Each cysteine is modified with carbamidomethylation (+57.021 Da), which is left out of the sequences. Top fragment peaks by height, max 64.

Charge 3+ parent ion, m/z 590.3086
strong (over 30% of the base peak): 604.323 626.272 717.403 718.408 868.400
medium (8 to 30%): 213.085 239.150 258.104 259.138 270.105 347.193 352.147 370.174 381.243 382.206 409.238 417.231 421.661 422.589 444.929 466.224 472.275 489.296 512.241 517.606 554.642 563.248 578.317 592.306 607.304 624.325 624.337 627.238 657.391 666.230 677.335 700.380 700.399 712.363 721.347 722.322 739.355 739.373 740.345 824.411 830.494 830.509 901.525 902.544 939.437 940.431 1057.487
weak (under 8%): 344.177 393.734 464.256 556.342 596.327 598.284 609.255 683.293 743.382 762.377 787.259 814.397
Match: DPGVQELEALIDTIQK
P(correct): 99%
Other candidates: none close
Modifications: none
Chemical formula: C77H129N19O28
Error: -12.1 ppm
Intensity explained: 52%
Cleavages seen: 9 of 15
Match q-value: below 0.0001
Order not fixed by the main ion series: D1-P2, V4-E6, T13-K16
Peak assignments:
213.085  b2
258.104  int. QE
270.105  b3
382.206  int. PGVQ
472.275  y4-NH3
489.296  y4
604.323  y5
609.255  b6-NH3
624.325  int. PGVQEL
626.272  b6
700.380  y6-NH3
717.403  y6
721.347  b7-H2O
722.322  b7-NH3
739.355  b7
830.494  y7
868.400  b8
901.525  y8
939.437  b9

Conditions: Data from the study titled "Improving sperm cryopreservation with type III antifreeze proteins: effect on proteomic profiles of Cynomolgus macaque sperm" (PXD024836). The sample: organism: Macaca fascicularis; material: sperm. Enzyme: trypsin. Instrument = timsTOF Pro.